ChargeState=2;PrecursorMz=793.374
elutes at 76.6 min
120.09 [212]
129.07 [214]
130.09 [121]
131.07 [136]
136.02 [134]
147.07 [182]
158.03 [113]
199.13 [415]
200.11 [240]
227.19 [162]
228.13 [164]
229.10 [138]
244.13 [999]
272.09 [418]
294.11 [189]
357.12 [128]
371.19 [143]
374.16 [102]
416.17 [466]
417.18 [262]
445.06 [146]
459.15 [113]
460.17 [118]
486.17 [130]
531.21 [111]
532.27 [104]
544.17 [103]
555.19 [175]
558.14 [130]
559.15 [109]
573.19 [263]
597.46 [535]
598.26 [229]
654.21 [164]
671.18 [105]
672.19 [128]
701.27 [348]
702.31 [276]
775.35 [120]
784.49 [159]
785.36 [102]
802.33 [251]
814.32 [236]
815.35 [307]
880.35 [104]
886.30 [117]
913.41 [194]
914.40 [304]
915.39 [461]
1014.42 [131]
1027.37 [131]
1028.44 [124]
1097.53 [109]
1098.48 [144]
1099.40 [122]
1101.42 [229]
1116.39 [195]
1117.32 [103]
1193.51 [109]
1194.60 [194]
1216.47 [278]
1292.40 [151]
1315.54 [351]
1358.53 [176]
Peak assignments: nothing assigned
What it could be: unidentified
Observed mass: 1584.733 Da

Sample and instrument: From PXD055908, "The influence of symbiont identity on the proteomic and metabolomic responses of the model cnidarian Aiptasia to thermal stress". In terms of species, the sample is from Exaiptasia diaphana. The study asks how the identity of the dinoflagellate symbiont (native Breviolum minutum versus non-native Symbiodinium microadriaticum or Durusdinium trenchii) shapes the host proteome and metabolome response of the anemone Aiptasia to heat stress. Inoculated anemones were kept at control temperature or ramped to 32 °C, with 5 replicate jars per symbiont and temperature, and the host fraction was analysed. Experimental condition: material: host tissue fraction (symbionts removed). Cleavage enzyme: trypsin. How were the spectra acquired? On Orbitrap Fusion Lumos, using HCD. Fragments were measured at unit resolution, so match them within 0.5 m/z.